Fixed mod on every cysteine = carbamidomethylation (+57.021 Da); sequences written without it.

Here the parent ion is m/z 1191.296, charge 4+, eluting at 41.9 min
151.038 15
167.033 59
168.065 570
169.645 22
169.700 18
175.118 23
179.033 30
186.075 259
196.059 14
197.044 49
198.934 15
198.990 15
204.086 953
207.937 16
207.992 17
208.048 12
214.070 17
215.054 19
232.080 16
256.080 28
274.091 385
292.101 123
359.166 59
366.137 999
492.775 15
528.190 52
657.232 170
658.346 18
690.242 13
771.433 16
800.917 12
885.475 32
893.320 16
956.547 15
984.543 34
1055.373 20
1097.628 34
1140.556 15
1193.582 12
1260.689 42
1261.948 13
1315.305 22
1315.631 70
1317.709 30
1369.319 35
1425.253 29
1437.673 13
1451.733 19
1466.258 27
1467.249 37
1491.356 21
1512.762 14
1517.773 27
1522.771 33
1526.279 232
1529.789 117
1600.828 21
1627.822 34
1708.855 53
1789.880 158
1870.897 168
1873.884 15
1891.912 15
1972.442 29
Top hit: RSDSVILNVLYGPDAPTISPLN(+1913.68)TSYR
P(correct): 90%
Modifications: an N-glycan of composition HexNAc4Hex5NeuAc1 on N22 | Monoisotopic mass: 4761.1537 Da | Intensity explained: 85% | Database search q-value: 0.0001 | Neutral mass: 4761.155 Da
Marked peaks: y1 at 175.118, b3 at 359.166, b6 at 658.346, b7 at 771.433, b8 at 885.475, b9 at 984.543, b9^2 at 492.775, b10 at 1097.628, b11 at 1260.689, b12 at 1317.709, b14 at 1529.789, b15 at 1600.828, b15^2 at 800.917, b14-17 at 1512.762, a9 at 956.547, oxonium HexNAc-2H2O at 168.065, oxonium HexNAc-H2O at 186.075, oxonium HexNAc at 204.086, oxonium NeuAc-H2O at 274.091, oxonium NeuAc at 292.101, oxonium HexHexNAc at 366.137, oxonium Hex2HexNAc at 528.190, oxonium HexHexNAcNeuAc at 657.232, Y4^3 at 1193.582, Y1^2 at 1526.279, Y2^2 at 1627.822, Y3^2 at 1708.855, Y4^2 at 1789.880, Y5^2 at 1870.897

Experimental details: The proteins underwent trypsin digestion. MS/MS fragmentation: HCD.